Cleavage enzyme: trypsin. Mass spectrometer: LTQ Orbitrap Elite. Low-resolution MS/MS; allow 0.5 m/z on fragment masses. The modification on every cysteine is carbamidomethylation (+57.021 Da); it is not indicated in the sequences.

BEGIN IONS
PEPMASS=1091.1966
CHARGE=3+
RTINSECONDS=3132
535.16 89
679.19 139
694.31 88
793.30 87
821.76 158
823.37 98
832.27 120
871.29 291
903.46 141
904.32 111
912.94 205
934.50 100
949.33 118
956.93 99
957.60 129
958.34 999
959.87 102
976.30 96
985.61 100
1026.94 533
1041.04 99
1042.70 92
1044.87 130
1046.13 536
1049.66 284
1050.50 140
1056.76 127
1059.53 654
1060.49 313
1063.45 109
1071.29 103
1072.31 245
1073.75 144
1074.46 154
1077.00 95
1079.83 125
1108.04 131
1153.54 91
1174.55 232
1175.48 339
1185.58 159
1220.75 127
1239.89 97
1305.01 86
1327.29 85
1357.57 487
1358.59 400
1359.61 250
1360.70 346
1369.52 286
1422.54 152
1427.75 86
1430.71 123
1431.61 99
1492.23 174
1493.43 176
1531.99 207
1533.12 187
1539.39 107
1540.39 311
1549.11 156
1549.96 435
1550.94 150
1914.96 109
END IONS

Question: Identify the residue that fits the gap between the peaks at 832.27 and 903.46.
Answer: Observed 71.19, residue mass 71.04, matched to alanine (A).

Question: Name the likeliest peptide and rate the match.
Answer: HGGPADEERHVGDLGNVTAGKDGVANVSIEDR (near certain, 99%)

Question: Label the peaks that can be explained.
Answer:
535.16 → b6
679.19 → b13(2+)
793.30 → b8
832.27 → y7
871.29 → b17(2+)
903.46 → y8
949.33 → b9
956.93 → b19(2+)
958.34 → y19(2+)
985.61 → b20(2+)
1026.94 → y30(3+)
1049.66 → b21(2+)
1059.53 → y10
1060.49 → y10 isotope
1174.55 → y11
1220.75 → b25(2+)
1305.01 → y25(2+)
1327.29 → b27(2+)
1357.57 → b13
1358.59 → b13 isotope
1369.52 → y26(2+)
1430.71 → y14
1431.61 → y14 isotope
1539.39 → y30(2+)
1540.39 → b31-H2O(2+)
1549.11 → b31(2+)
1914.96 → y19

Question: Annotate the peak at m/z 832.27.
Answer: The signal at m/z 832.27 is annotated y7: the last 7 residues (NVSIEDR), charge 1+.

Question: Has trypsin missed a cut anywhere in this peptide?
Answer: 2, on the C-terminal side of R9 and K21.